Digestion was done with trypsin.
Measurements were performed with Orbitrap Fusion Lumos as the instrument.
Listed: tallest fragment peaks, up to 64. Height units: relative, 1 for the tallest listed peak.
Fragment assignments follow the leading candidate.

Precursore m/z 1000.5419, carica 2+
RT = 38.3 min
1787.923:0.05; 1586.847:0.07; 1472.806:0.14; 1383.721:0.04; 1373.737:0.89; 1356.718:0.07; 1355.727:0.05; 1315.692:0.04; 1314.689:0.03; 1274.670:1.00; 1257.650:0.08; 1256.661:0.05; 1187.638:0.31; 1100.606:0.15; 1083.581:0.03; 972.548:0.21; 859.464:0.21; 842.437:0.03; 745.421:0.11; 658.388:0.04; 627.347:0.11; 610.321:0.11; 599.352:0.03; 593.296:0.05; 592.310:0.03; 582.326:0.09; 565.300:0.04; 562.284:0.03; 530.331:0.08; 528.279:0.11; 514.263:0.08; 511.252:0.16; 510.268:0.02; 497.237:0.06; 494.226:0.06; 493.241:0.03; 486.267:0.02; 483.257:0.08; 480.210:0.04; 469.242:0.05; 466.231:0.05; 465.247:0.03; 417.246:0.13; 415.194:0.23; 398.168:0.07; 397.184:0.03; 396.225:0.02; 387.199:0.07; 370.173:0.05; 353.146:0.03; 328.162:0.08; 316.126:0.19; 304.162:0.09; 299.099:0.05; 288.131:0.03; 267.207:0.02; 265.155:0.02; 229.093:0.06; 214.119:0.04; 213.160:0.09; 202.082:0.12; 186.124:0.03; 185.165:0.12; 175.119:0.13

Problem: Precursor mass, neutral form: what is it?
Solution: Taking the proton mass 1.00728 off the m/z and then multiplying by 2 gives 1999.069 Da.

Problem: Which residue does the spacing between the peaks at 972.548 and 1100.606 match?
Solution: Observed 128.058, residue mass 128.059, matched to glutamine (Q).

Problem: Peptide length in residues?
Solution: Number of residues: 18.

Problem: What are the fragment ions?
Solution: [(175.119, "y_1"), (185.165, "a_2"), (186.124, "internal-NV-CO"), (202.082, "internal-SN"), (213.160, "b_2"), (214.119, "internal-NV"), (229.093, "internal-NN"), (304.162, "y_2"), (316.126, "internal-SNN"), (328.162, "internal-NNV"), (396.225, "b_4-H2O"), (415.194, "internal-VSNN"), (417.246, "y_3"), (510.268, "b_5-H2O"), (511.252, "b_5-NH3"), (528.279, "b_5"), (530.331, "y_4"), (599.352, "a_6"), (610.321, "b_6-NH3"), (627.347, "b_6"), (658.388, "y_5"), (745.421, "y_6"), (842.437, "y_7-NH3"), (859.464, "y_7"), (972.548, "y_8"), (1083.581, "y_9-NH3"), (1100.606, "y_9"), (1187.638, "y_10"), (1256.661, "y_11-H2O"), (1257.650, "y_11-NH3"), (1274.670, "y_11"), (1355.727, "y_12-H2O"), (1356.718, "y_12-NH3"), (1373.737, "y_12"), (1472.806, "y_13"), (1586.847, "y_14"), (1787.923, "y_16")]

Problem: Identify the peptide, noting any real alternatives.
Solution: LVSNNVVSSQLNSQIIER
Certainty: secure, 99%